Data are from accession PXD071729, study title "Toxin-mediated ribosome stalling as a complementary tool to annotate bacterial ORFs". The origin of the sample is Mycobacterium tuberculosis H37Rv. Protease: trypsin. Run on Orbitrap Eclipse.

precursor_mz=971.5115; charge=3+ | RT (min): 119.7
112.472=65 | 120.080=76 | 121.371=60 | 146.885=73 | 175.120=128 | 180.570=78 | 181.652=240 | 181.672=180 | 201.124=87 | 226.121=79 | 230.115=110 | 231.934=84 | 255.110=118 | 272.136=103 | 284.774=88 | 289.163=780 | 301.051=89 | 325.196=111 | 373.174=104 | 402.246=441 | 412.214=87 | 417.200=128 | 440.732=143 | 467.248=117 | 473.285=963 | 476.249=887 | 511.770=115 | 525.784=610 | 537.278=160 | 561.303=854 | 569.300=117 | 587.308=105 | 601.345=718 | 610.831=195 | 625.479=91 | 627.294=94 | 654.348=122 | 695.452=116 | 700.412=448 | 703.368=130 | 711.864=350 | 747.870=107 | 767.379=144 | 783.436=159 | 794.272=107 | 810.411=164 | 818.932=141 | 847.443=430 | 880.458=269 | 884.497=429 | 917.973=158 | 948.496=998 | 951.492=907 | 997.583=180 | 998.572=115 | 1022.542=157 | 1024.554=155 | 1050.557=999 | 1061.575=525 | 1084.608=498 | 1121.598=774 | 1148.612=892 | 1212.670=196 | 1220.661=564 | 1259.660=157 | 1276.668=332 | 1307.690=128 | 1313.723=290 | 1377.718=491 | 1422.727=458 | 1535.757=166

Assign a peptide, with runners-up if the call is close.
PARPDETLAVAVSDITQSLTM[+15.9949]VQAINR, almost certain, 99%

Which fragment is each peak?
1050.557 = b(10) | 948.496 = y(8) | 473.285 = y(4) | 951.492 = b(9) | 1148.612 = y(10) | 476.249 = b(9) 2+ | 561.303 = b(11) 2+ | 289.163 = y(2) | 1121.598 = b(11) | 601.345 = y(5) | 525.784 = b(10) 2+ | 1220.661 = b(12) | 1061.575 = y(9) | 1084.608 = y(10)-CH4SO | 1377.718 = y(12) | 1422.727 = b(14) | 700.412 = y(6) | 402.246 = y(3) | 847.443 = y(7) | 884.497 = y(8)-CH4SO | 711.864 = b(14) 2+ | 1276.668 = y(11) | 1313.723 = y(12)-CH4SO | 880.458 = b(8) | 1212.670 = y(11)-CH4SO | 610.831 = b(12) 2+ | 997.583 = y(9)-CH4SO | 810.411 = b(16)-NH3 2+ | 537.278 = b(5) | 917.973 = b(18)-NH3 2+ | 1259.660 = y(11)-NH3 | 767.379 = b(7) | 440.732 = b(8) 2+ | 818.932 = b(16) 2+ | 1307.690 = b(13) | 175.120 = y(1) | 417.200 = internal-SDIT | 654.348 = b(13) 2+ | 467.248 = b(9)-H2O 2+ | 325.196 = b(3) | 230.115 = internal-TQ | 373.174 = internal-AVSD | 272.136 = y(2)-NH3 | 201.124 = internal-SL

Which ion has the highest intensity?
The peak at m/z 1050.557 comes from b(10), that is, the first 10 residues (PARPDETLAV), charge 1+.

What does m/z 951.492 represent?
m/z 951.492: b(9), the first 9 residues (PARPDETLA), charge 1+.

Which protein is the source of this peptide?
3-methyl-2-oxobutanoate dehydrogenase subunit beta (bkdB, P9WIS1), residues 8 to 34.